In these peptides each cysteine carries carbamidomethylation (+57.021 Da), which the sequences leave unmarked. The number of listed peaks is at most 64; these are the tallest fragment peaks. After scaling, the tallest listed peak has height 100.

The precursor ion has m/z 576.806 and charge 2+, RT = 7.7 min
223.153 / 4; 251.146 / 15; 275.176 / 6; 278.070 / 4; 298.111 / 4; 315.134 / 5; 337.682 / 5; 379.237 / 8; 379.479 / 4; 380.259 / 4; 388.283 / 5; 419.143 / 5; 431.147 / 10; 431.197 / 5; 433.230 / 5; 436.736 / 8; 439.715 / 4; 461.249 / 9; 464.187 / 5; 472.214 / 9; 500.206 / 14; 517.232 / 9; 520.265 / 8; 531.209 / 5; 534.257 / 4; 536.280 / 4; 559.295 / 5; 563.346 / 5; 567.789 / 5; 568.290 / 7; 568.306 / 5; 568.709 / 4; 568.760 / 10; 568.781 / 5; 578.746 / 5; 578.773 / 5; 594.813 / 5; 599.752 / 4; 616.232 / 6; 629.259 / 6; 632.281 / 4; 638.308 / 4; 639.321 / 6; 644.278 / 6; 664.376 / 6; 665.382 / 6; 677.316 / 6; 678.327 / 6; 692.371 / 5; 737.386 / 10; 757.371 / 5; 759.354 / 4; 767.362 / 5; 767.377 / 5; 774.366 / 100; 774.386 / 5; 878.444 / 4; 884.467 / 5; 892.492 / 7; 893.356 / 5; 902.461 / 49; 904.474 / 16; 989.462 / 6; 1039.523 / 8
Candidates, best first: {"LHKPTDWQK": "99%"}
Elemental formula: C53H81N15O14; Matched intensity: 32%; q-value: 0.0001; Termini: one end was not made by the enzyme; Residues whose order the peaks leave open: T5-D6, Q8-K9
Peak annotations:
ion	m/z
y7	902.461
b2	251.146
int(PTDW)	500.206
y3	461.249
y8++	520.265
b3	379.237
y8	1039.523
b8-NH3	989.462
y2	275.176
a6	664.376
y5	677.316
y6	774.386
prec-NH3++	568.306
b6	692.371
b6-H2O++	337.682
y7-H2O	884.467
a2	223.153
b7	878.444

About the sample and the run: Sample details: organism: Macaca fascicularis; material: sperm. Proteolysis was carried out with trypsin. The experiment used timsTOF Pro as its mass spectrometer.